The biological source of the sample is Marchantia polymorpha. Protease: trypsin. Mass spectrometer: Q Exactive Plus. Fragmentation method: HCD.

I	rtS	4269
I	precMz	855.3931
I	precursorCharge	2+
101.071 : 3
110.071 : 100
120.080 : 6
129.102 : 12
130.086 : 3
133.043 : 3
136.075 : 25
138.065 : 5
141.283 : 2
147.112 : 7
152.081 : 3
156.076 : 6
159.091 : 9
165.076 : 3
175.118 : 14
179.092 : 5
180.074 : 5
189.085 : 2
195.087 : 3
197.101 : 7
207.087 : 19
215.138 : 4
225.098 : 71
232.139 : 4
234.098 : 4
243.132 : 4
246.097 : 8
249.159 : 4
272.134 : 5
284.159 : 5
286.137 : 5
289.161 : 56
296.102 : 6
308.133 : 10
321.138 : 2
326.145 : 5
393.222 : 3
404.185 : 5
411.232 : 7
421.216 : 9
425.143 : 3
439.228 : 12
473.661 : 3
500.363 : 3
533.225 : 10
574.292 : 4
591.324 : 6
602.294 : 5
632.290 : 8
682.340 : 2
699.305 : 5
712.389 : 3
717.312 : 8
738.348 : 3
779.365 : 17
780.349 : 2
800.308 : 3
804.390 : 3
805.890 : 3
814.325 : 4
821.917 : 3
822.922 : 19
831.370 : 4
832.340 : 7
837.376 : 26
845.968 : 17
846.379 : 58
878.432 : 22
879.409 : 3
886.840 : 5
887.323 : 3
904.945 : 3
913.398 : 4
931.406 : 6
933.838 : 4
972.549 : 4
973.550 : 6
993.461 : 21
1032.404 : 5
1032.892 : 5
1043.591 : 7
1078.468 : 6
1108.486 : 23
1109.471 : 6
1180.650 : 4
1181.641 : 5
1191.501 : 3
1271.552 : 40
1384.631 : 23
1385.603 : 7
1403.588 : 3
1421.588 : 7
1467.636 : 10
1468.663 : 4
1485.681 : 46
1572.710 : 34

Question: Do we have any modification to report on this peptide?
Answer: Negative.

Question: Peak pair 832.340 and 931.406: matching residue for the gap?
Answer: The gap is 99.066, which matches valine (V), residue mass 99.068.

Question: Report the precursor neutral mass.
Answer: 1708.772 Da, calculated as (m/z − 1.00728) × 2.

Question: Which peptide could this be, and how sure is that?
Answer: HSTLYDDVFVEDNR [99%]

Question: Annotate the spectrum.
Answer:
110.071	H immonium
120.080	F immonium
136.075	Y immonium
175.118	y(1)
189.085	int ST
197.101	a(2)
207.087	b(2)-H2O
215.138	int TL
225.098	b(2)
272.134	y(2)-NH3
289.161	y(2)
308.133	b(3)-H2O
326.145	b(3)
404.185	y(3)
411.232	a(4)
421.216	b(4)-H2O
439.228	b(4)
533.225	y(4)
574.292	a(5)
602.294	b(5)
632.290	y(5)
699.305	b(6)-H2O
717.312	b(6)
779.365	y(6)
814.325	b(7)-H2O
832.340	b(7)
846.379	precursor-H2O 2+
878.432	y(7)
913.398	b(8)-H2O
931.406	b(8)
993.461	y(8)
1078.468	b(9)
1108.486	y(9)
1271.552	y(10)
1384.631	y(11)
1403.588	b(12)-H2O
1468.663	y(12)-NH3
1485.681	y(12)
1572.710	y(13)

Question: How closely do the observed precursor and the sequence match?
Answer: Theory gives m/z 855.3919; the error is then +1.4 ppm.

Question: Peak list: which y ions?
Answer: y1, y2, y3, y4, y5, y6, y7, y8, y9, y10, y11, y12 and y13.

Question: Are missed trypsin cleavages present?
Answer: No, none.

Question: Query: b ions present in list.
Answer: b2, b3, b4, b5, b6, b7, b8 and b9.